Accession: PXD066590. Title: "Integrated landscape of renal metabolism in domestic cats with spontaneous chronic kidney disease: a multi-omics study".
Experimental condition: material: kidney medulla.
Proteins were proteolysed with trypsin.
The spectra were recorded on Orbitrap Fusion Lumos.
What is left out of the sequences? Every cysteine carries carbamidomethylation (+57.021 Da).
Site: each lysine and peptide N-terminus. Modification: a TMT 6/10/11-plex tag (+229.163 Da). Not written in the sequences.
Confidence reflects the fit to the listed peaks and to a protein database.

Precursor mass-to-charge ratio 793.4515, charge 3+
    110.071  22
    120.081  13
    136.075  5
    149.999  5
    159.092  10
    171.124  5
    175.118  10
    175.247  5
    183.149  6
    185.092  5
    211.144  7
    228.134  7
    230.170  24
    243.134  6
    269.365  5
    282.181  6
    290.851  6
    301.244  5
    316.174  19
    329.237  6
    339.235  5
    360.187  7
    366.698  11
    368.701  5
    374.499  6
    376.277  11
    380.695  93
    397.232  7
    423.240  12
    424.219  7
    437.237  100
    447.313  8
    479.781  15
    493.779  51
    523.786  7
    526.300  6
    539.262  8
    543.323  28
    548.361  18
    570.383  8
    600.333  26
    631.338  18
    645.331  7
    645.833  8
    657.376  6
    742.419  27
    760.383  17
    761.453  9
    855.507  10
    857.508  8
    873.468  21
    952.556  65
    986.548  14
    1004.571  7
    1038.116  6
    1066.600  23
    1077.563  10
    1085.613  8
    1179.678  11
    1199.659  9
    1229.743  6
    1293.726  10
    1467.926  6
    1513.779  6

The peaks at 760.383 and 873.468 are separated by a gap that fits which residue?
For a gap of 113.085, the match is leucine or isoleucine (L/I), with residue mass 113.084.

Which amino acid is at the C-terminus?
That is arginine (R).

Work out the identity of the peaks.
110.071 Imm-H, 136.075 Imm-Y, 175.118 y1, 183.149 internal PI-CO, 211.144 internal PI, 228.134 internal NL, 230.170 tag ion, 243.134 internal EL, 282.181 internal PIA, 316.174 b3(2+), 380.695 b4(2+), 437.237 b5(2+), 493.779 b6(2+), 526.300 y5-NH3, 543.323 y5, 600.333 b8(2+), 631.338 b3, 742.419 y7, 760.383 b4, 855.507 y8, 873.468 b5, 952.556 y9, 986.548 b6, 1066.600 y10, 1085.613 b7, 1179.678 y11, 1199.659 b8, 1293.726 y12

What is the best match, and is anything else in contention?
TYHELLVNLNPIAQPLASR
Estimated probability: 99%